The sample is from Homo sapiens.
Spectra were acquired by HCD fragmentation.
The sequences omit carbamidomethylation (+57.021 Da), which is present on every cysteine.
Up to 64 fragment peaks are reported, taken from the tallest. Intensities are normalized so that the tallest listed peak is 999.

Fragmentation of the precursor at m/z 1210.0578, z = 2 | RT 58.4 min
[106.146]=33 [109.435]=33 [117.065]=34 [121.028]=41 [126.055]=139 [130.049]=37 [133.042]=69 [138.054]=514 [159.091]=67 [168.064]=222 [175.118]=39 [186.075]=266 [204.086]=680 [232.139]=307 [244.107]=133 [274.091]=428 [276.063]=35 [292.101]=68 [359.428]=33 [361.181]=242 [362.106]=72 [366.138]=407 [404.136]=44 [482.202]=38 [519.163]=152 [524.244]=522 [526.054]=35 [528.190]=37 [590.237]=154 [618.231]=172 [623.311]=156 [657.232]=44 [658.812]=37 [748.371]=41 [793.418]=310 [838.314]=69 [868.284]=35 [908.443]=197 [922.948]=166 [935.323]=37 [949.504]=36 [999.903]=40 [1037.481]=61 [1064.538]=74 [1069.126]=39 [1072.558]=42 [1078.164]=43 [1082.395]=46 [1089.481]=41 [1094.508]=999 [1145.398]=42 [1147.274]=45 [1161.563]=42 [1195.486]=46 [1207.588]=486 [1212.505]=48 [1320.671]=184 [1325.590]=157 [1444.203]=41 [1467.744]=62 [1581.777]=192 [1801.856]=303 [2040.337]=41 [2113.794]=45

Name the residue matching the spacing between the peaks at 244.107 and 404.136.
The gap is 160.029, which matches cysteine (C) with carbamidomethylation, residue mass 160.031.

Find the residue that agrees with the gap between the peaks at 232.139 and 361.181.
A residue mass of 129.043, that of glutamate (E), matches the observed gap of 129.042.

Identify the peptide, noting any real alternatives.
GWCDVGYNFLIGEDGLVYEGR (99%)

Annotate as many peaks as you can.
133.042  immonium C(cam)
159.091  immonium W
175.118  y1
232.139  y2
244.107  b2
276.063  CD internal
361.181  y3
404.136  b3
482.202  GYNF internal
519.163  b4
524.244  y4
590.237  a5
618.231  b5
623.311  y5
793.418  y7
838.314  b7
908.443  y8
935.323  b8-NH3
1037.481  y9
1082.395  b9-NH3
1094.508  y10
1195.486  b10-NH3
1207.588  y11
1212.505  b10
1320.671  y12
1325.590  b11
1467.744  y13
1581.777  y14
1801.856  y16

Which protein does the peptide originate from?
Peptidoglycan recognition protein 1 (PGLYRP1, O75594), residues 89 to 109.

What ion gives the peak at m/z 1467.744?
The signal at m/z 1467.744 is annotated y13: the last 13 residues (FLIGEDGLVYEGR), charge 1+.